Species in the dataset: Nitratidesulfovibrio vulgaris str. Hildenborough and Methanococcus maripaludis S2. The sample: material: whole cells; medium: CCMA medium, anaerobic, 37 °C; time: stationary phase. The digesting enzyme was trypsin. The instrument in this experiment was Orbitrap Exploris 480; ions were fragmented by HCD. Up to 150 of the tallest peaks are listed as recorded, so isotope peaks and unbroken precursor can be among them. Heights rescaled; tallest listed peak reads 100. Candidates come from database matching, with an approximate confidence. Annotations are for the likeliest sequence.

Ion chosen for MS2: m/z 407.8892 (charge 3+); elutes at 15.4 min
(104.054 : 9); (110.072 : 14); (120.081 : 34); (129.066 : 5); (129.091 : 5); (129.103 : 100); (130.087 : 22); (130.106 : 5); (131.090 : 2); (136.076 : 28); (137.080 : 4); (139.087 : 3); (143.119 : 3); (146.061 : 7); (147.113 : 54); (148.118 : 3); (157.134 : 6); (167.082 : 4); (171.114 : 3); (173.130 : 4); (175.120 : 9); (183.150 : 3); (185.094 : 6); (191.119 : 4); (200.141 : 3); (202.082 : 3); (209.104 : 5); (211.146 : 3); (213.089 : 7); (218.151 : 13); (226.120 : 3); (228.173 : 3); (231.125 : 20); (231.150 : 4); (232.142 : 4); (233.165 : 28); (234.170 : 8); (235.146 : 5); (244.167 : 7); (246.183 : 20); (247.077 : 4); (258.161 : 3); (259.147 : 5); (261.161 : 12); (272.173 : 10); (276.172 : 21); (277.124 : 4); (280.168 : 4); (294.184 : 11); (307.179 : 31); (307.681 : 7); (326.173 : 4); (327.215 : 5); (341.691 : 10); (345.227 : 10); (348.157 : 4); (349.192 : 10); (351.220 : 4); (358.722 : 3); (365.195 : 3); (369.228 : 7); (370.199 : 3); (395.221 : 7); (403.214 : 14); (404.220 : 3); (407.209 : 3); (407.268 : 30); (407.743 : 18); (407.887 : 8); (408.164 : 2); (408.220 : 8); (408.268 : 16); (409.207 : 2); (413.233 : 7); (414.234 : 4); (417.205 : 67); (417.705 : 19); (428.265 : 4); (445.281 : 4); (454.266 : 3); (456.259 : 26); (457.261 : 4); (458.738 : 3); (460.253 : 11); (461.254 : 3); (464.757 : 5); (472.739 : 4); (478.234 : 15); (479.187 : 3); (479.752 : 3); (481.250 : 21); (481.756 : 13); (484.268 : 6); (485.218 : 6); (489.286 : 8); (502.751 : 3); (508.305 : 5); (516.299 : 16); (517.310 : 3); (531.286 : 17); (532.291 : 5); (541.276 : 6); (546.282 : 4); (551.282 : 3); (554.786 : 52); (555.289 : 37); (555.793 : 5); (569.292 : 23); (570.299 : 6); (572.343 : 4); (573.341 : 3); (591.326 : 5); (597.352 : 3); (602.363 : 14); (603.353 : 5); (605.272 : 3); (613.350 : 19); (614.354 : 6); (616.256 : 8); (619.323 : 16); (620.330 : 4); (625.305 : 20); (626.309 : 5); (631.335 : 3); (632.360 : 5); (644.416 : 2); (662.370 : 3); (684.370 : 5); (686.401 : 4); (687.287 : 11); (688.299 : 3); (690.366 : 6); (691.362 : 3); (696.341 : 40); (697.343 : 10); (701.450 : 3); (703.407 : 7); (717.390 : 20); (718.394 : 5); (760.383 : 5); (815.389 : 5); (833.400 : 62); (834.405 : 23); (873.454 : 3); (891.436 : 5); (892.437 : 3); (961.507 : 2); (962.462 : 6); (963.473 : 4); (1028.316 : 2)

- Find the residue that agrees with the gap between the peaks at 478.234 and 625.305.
  A gap of 147.071 fits phenylalanine (F), residue mass 147.068.

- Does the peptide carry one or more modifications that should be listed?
  Negative.

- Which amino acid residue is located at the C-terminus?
  Lysine, symbol K.

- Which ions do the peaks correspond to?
  104.05 imm. M; 110.07 imm. H; 120.08 imm. F; 129.10 y1-H2O; 130.09 y1-NH3; 130.11 y1-H2O 13C; 131.09 y1-NH3 13C; 147.11 y1; 148.12 y1 13C; 200.14 y2-H2O; 209.10 int(HA); 218.15 y2; 233.17 a2; 234.17 a2 13C; 261.16 b2; 276.17 int(FK); 348.16 int(AFE); 349.19 y3; 407.89 prec³⁺; 408.22 prec³⁺ 13C; 413.23 int(FKH); 414.23 int(FKH) 13C; 417.21 y7²⁺; 417.71 y7²⁺ 13C; 472.74 y8-NH3²⁺; 478.23 y4; 481.25 y8²⁺; 481.76 y8²⁺ 13C; 484.27 int(FKHA); 485.22 int(HAFE); 508.31 b4-H2O; 554.79 y9²⁺; 555.29 y9²⁺ 13C; 555.79 y9²⁺ 13C2; 597.35 b5; 625.31 y5; 626.31 y5 13C; 696.34 y6; 697.34 y6 13C; 815.39 y7-H2O; 833.40 y7; 834.41 y7 13C

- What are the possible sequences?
  IFKHAFEMAK
P(correct): 99%
Probably mixed in: GGSPLMPR (2+, m/z 407.72): 175.12 y1; 202.08 b3; 272.17 y2; 403.21 y3; 516.30 y4; 613.35 y5